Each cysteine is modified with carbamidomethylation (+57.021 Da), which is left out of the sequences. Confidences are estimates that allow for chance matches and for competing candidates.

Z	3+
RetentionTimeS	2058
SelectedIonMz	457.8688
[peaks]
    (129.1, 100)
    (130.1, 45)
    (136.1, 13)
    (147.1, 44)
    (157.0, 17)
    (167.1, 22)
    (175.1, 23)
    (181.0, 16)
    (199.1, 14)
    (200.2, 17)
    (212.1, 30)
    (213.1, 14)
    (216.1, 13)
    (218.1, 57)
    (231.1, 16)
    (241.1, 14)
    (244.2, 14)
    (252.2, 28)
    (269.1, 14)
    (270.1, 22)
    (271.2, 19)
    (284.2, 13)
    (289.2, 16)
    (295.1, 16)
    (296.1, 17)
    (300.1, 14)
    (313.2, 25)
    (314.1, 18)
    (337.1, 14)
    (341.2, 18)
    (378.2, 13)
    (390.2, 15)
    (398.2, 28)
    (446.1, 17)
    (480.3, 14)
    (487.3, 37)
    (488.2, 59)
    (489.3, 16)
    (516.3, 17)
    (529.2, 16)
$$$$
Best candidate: MKGEM[Oxidation]PSDFDAK (80%) / M[Oxidation]KGEMPSDFDAK (15%)
Protein: Transketolase 1 (tktA, P27302); Position in protein: 329-340; Neutral mass: 1370.585 Da
Peak assignments (first sequence): 129.1 = y1-H2O, 218.1 = y2, 147.1 = y1, 446.1 = b4, 200.2 = y2-H2O, 390.2 = y7++, 480.3 = y4, 300.1 = b3-NH3

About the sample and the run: The sample material stems from Escherichia coli. The study compares the proteome of an ancestral methanol-dependent Escherichia coli strain (BW25113 ΔfrmA ΔtpiA expressing mdh, hps and phi) grown on methanol plus pyruvate with that of an evolved synthetic methylotroph grown on methanol alone. Five biological replicate cultures per strain were harvested at mid-exponential phase and analysed by label-free proteomics. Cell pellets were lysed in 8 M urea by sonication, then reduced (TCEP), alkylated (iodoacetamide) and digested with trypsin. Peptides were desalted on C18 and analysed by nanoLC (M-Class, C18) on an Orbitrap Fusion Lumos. Digestion enzyme: trypsin. These spectra were measured on Orbitrap Fusion Lumos. Expect fragment mass errors of up to 0.5 m/z.